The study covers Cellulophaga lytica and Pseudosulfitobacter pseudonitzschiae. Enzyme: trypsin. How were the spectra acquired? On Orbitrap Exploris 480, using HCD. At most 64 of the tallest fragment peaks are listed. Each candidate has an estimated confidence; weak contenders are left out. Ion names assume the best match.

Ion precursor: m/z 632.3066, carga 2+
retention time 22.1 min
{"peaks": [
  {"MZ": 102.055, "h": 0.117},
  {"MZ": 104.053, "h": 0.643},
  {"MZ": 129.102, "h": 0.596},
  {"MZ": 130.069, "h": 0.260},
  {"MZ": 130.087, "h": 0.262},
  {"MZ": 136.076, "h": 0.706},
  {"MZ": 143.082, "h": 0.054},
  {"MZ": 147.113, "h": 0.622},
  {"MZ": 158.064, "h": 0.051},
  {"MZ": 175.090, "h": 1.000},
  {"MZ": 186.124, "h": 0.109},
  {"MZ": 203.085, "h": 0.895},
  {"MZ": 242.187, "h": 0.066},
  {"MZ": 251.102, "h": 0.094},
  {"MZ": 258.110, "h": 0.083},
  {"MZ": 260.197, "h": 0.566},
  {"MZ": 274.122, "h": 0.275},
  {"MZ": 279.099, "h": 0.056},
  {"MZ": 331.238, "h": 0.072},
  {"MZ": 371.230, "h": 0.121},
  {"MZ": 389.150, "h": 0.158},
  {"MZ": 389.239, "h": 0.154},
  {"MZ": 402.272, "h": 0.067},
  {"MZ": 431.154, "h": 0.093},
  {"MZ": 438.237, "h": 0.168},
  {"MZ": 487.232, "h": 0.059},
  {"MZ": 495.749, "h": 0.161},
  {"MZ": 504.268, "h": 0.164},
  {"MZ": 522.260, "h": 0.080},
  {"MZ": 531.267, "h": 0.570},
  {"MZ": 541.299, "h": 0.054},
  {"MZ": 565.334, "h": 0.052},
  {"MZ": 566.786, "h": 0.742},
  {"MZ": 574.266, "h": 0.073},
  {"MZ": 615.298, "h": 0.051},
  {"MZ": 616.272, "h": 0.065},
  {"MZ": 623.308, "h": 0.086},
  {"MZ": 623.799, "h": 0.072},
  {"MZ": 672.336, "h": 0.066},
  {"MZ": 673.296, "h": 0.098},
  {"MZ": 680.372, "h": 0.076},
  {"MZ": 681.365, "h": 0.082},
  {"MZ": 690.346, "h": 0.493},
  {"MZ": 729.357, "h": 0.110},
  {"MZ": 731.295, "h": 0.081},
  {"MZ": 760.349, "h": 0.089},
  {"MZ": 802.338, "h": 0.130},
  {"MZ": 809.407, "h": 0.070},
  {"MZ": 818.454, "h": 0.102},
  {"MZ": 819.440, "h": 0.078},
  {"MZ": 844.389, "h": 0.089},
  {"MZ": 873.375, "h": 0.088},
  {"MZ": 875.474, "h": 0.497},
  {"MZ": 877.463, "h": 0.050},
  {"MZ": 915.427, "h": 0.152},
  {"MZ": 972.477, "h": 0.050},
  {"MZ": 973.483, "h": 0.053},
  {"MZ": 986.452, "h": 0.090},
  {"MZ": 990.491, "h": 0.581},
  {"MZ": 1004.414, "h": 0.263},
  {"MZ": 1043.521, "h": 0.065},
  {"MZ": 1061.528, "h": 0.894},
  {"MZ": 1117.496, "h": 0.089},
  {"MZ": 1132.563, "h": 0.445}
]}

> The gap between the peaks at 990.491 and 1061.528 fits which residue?
A residue mass of 71.037, that of alanine (A), matches the observed gap of 71.037.

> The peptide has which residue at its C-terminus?
The residue is lysine (K).

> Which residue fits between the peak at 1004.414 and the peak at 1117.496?
Subtraction gives 113.082, which matches the residue mass of leucine or isoleucine (L/I) (113.084).

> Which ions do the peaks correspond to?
[(147.113, "y1"), (260.197, "y2"), (389.239, "y3"), (504.268, "y4"), (690.346, "y5"), (438.237, "y7^2+"), (990.491, "y8"), (495.749, "y8^2+"), (1061.528, "y9"), (531.267, "y9^2+"), (1132.563, "y10"), (566.786, "y10^2+"), (203.085, "b2"), (274.122, "b3"), (389.150, "b4"), (574.266, "b6"), (760.349, "b7"), (1004.414, "b9"), (1117.496, "b10"), (129.102, "y1-18"), (130.087, "y1-17"), (242.187, "y2-18"), (371.230, "y3-18"), (672.336, "y5-18"), (972.477, "y8-18"), (1043.521, "y9-18"), (522.260, "y9-18^2+"), (175.090, "a2"), (623.799, "p-17^2+"), (143.082, "int AA"), (186.124, "int GK"), (258.110, "int AAD"), (431.154, "int WDE"), (487.232, "int DGKW"), (102.055, "immonium E"), (104.053, "immonium M"), (973.483, "y8-18 isotope")]

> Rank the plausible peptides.
  MAADGKWDELK (0.99)

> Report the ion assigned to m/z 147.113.
It is y1 at m/z 147.113: the last residue (K), charge 1+.

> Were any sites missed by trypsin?
No cut occurred after K6, so the count is 1.

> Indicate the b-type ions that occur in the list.
b2, b3, b4, b6, b7, b9 and b10.

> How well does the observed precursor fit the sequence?
From the calculated m/z, 632.3055, an error of +1.7 ppm follows.